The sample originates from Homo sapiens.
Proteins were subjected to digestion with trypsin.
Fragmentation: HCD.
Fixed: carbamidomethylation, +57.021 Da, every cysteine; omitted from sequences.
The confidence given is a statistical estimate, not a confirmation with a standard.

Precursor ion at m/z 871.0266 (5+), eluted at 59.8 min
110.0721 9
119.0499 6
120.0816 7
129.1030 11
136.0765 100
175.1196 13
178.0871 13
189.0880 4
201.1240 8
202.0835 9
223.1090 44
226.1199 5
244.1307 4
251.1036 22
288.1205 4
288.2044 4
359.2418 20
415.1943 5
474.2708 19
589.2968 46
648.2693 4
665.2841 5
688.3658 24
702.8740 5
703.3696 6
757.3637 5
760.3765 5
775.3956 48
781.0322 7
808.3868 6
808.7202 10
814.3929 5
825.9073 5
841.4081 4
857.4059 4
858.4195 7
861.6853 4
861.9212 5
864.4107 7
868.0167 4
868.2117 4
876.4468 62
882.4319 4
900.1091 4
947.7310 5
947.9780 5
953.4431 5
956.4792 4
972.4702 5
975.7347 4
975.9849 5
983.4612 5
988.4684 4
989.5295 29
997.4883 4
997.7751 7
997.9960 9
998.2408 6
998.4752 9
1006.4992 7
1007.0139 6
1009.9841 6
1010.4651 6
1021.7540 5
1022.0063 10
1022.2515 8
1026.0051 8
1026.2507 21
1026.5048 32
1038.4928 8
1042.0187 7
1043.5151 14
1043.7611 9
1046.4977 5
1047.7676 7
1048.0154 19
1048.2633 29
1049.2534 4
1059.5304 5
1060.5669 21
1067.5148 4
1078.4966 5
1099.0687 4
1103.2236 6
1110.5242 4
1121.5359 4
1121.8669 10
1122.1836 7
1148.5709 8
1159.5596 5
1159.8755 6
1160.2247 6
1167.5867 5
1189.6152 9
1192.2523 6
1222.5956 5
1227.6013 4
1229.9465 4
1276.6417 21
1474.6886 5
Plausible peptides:
- YSNSNVIMHETSQYHVQHLATFIMDKSEAITSVDDAIR, probability 0.99
Theoretical neutral mass: 4350.0685 Da
Precursor error: +6.5 ppm
Matched intensity: 56%
Bond coverage: 20 of 37
Residues whose order the peaks leave open: Y1-S2, N3-E10, T11-H18, F22-I23, M24-D25
Identified fragments:
ion	m/z
y1	175.1196
y2	288.2044
y3	359.2418
y4	474.2708
y5	589.2968
y6	688.3658
y7	775.3956
y8	876.4468
y9	989.5295
y10	1060.5669
y11	1189.6152
y12	1276.6417
y13^2+	702.8740
y15^2+	825.9073
y18^2+	1006.4992
y19^2+	1042.0187
y28^3+	1059.5304
b2	251.1036
b18^2+	1078.4966
b21^3+	814.3929
b29^3+	1121.5359
y18-NH3^2+	997.9960
b6-NH3	648.2693
a2	223.1090
int(TS)	189.0880
int(SN)	202.0835
int(DK)	244.1307
int(SEA)	288.1205
int(NSNV)	415.1943
imm H	110.0721
imm F	120.0816
imm Y	136.0765
y13^2+ 13C	703.3696
b29^3+ 13C	1121.8669